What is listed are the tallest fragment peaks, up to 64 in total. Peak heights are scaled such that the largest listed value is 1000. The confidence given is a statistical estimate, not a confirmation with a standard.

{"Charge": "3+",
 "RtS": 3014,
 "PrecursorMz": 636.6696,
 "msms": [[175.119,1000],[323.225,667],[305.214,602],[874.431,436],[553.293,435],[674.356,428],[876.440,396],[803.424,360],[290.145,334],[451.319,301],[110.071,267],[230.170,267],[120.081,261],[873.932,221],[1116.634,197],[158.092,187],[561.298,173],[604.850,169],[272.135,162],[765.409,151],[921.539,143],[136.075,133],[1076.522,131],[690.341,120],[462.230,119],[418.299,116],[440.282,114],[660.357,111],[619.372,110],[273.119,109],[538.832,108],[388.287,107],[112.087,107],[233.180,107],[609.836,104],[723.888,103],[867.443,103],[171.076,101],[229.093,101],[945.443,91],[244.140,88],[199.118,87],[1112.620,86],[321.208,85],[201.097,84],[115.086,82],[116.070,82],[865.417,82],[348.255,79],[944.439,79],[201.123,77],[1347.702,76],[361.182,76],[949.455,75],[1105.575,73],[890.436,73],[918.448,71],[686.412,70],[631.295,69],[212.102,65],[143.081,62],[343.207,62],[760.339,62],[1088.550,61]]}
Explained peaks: 112.087 R-NH3 immonium, 158.092 y1-NH3, 175.119 y1, 272.135 y2-H2O, 273.119 y2-NH3, 290.145 y2, 305.214 intact tag, 361.182 y3, 418.299 b1, 462.230 y4, 553.293 b7^2+, 561.298 y5, 609.836 b8^2+, 674.356 b9^2+, 686.412 b3-NH3, 690.341 y6, 723.888 b10^2+, 765.409 b11-H2O^2+, 803.424 y7, 867.443 b13^2+, 918.448 y8, 1076.522 y10, 1088.550 b7-NH3, 1105.575 b7, 1347.702 b9
Assignment: [+304.2071]-IREEGTDLEVTAN[+0.9840]R (confidence 0.99)
Explained intensity: 48% | Backbone bonds with an ion: 10 of 13 | Source protein: Pregnancy zone protein (PZP, P20742) | Protein positions: 322-335 | Observed mass: 1906.987 Da | Order not shown by the fragments: R2-E4, G5-T6

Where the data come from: Sample species: Homo sapiens. Peptides were generated by digestion with trypsin. Measured on Orbitrap Exploris 480 (HCD).